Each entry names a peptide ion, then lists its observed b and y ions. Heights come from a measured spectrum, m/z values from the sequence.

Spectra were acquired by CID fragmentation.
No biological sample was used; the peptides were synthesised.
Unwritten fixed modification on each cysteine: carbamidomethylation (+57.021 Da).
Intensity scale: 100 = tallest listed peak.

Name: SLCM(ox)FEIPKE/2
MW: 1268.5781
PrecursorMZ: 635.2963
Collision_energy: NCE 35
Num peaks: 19
201.123 1 b2+
276.155 6 y2+
308.171 1 y5++
361.154 1 b3+
373.208 100 y3+
455.223 1 y7++
486.292 18 y4+
508.189 2 b4+
535.238 35 y8++
561.770 2 b9++
615.335 4 y5+
655.258 3 b5+
762.403 4 y6+
784.300 17 b6+
897.384 98 b7+
909.439 5 y7+
994.437 5 b8+
1069.469 9 y8+
1122.532 1 b9+

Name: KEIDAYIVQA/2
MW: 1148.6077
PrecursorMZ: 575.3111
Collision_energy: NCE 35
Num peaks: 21
218.114 23 y2+
258.145 1 b2+
279.150 1 b5++
317.182 20 y3+
360.682 1 b6++
371.229 5 b3+
417.224 16 b7++
430.266 16 y4+
466.758 68 b8++
486.256 5 b4+
530.787 96 b9++
557.293 24 b5+
593.329 12 y5+
664.366 2 y6+
720.356 35 b6+
779.393 2 y7+
833.440 100 b7+
892.477 1 y8+
932.509 79 b8+
1021.520 1 y9+
1060.567 1 b9+

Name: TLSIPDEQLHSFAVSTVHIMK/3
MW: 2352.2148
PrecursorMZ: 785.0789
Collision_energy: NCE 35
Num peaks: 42
278.153 4 y2+
302.171 42 b3+
314.186 3 y5++
391.237 11 y3+
408.226 10 y7++
415.255 34 b4+
457.760 5 y8++
493.279 11 y9++
512.308 3 b5+
528.296 25 y4+
566.813 6 y10++
610.329 15 y11++
611.309 14 b11++
627.335 27 b6+
627.365 27 y5+
678.858 34 y12++
684.843 100 b12++
720.362 34 b13++
728.412 47 y6+
735.400 34 y13++
756.377 21 b7+
799.430 19 y14++
813.412 10 b15++
815.444 79 y7+
884.436 14 b8+
914.513 38 y8+
921.464 48 y16++
982.000 33 b18++
985.550 40 y9+
997.520 21 b9+
1038.542 23 b19++
1104.062 21 b20++
1126.591 10 y20++
1132.618 16 y10+
1134.579 7 b10+
1219.650 8 y11+
1221.611 4 b11+
1356.709 7 y12+
1368.679 1 b12+
1439.717 1 b13+
1469.793 3 y13+
1538.785 4 b14+

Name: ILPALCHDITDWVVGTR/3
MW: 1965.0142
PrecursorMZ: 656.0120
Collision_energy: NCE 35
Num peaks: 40
216.632 1 y4++
227.175 4 b2+
266.166 1 y5++
276.167 1 y2+
324.228 1 b3+
333.188 4 y3+
359.206 2 y6++
395.265 1 b4+
403.223 1 b7++
416.719 1 y7++
432.257 9 y4+
460.737 1 b8++
467.243 1 y8++
508.349 1 b5+
517.279 3 b9++
531.325 4 y5+
567.802 1 b10++
625.316 5 b11++
649.828 1 y11++
668.380 1 b6+
717.404 2 y6+
718.356 8 b12++
729.843 3 y12++
767.890 8 b13++
786.385 2 y13++
805.439 4 b7+
817.424 7 b14++
832.431 3 y7+
845.935 2 b15++
870.430 100 y15++
896.459 2 b16++
920.466 1 b8+
926.972 1 y16++
933.479 3 y8+
1033.550 1 b9+
1046.563 1 y9+
1134.598 1 b10+
1161.590 1 y10+
1249.625 1 b11+
1435.704 1 b12+

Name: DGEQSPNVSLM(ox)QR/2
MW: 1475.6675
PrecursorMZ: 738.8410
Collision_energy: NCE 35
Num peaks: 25
302.098 6 b3+
303.178 5 y2+
375.202 1 y6++
430.157 7 b4+
432.224 1 y7++
450.213 18 y3+
517.189 28 b5+
524.266 2 y9++
563.297 13 y4+
588.296 14 y10++
614.242 1 b6+
650.329 100 y5+
652.817 3 y11++
681.328 4 y12++
728.285 3 b7+
749.397 7 y6+
827.353 50 b8+
863.440 3 y7+
914.385 6 b9+
960.493 98 y8+
1027.469 8 b10+
1047.525 42 y9+
1174.505 4 b11+
1175.584 4 y10+
1302.563 3 b12+

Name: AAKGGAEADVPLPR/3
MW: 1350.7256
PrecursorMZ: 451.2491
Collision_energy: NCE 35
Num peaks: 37
136.092 1 b3++
136.589 1 y2++
143.081 1 b2+
175.119 1 y1+
193.113 1 b5++
193.132 1 y3++
228.632 1 b6++
241.658 29 y4++
271.176 1 b3+
272.172 6 y2+
291.192 3 y5++
293.153 1 b7++
328.198 1 b4+
328.672 2 b8++
348.706 1 y6++
384.224 1 y7++
385.219 4 b5+
385.256 4 y3+
386.185 9 b9++
435.719 100 b10++
456.257 1 b6+
482.309 87 y4+
484.246 4 b11++
484.264 4 y9++
540.788 1 b12++
541.285 1 y11++
581.377 2 y5+
585.299 2 b7+
589.314 1 b13++
605.333 1 y12++
640.852 1 y13++
656.336 1 b8+
696.404 2 y6+
767.441 1 y7+
771.363 12 b9+
870.432 11 b10+
896.484 1 y8+